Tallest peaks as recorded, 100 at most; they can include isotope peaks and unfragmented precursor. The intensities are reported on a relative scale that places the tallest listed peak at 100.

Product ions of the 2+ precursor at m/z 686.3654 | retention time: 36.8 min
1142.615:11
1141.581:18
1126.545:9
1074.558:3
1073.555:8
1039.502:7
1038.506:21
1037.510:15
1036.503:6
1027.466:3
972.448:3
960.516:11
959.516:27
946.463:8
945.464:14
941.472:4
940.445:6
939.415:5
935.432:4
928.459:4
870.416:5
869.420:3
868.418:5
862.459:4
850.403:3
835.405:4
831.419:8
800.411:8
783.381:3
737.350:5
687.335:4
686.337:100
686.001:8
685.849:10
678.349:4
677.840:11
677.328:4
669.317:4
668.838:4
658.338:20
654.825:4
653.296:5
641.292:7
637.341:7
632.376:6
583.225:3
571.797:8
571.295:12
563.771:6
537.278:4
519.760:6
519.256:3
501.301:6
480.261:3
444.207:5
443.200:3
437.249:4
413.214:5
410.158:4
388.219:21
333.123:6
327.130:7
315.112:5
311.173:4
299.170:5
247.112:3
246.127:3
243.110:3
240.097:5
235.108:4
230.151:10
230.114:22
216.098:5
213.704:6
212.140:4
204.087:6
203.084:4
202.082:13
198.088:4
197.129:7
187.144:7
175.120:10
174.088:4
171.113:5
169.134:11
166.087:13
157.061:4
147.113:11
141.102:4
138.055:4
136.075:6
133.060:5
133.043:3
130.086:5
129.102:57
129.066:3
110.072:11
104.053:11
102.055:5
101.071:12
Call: LGQNPTESEIRK
Confidence in the match: 99%
Mods: none
Mass error: +0.6 ppm
Cleavages seen: 6 of 11
Protein: EF-hand domain-containing protein (DPMN_078217, A0A9D4BQB1)
Residues: 39-50
Precursor neutral mass: 1370.716 Da
Cleavage: one end was not made by the enzyme
Order not shown by the fragments: L1-G2, T6-E7, S8-R11
Annotated peaks: 129.102: y1-H2O; 959.516: y8; 101.071: imm(Q); 677.840: precursor-NH3(2+); 147.113: y1; 960.516: y8 iso1; 1073.555: y9; 632.376: y5; 102.055: imm(E); 130.086: y1-NH3; 939.415: b9-NH3; 299.170: b3; 413.214: b4; 171.113: b2; 537.278: y9(2+); 862.459: y7; 1074.558: y9 iso1; 480.261: y8(2+)

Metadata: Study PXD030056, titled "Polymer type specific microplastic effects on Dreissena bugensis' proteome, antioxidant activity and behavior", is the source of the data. The sample was sourced from Dreissena rostriformis bugensis. Sample details: material: digestive gland. Proteins were digested with trypsin. Acquisition was done on Q Exactive HF-X.